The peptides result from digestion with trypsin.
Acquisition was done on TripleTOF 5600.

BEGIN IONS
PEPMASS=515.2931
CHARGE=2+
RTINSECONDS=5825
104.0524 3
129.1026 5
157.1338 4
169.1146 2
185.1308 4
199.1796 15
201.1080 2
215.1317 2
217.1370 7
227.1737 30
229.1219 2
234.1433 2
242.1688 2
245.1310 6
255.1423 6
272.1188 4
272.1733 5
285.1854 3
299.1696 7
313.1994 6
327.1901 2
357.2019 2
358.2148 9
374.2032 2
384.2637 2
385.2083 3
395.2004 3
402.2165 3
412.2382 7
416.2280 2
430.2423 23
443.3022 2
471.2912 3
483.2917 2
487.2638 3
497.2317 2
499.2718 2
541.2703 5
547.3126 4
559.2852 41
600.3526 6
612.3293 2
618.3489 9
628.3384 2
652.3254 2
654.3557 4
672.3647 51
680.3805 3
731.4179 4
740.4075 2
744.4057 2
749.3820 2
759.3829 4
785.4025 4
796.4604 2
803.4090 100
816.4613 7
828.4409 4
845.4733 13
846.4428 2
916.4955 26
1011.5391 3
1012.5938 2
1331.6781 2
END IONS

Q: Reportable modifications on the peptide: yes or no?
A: Modifications to report: none.

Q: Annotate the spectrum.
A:
  272.1733 y(2)
  430.2423 y(4)
  559.2852 y(5)
  672.3647 y(6)
  803.4090 y(7)
  916.4955 y(8)
  227.1737 b(2)
  358.2148 b(3)
  471.2912 b(4)
  600.3526 b(5)
  255.1423 y(2)-NH3
  412.2382 y(4)-H2O
  541.2703 y(5)-H2O
  654.3557 y(6)-H2O
  785.4025 y(7)-H2O
  740.4075 b(7)-H2O
  199.1796 a(2)
  217.1370 LM-CO internal
  245.1310 LM internal
  104.0524 immonium M

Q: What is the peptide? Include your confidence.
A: ILMLEGTPR - 0.99

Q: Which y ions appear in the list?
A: y2, y4, y5, y6, y7 and y8.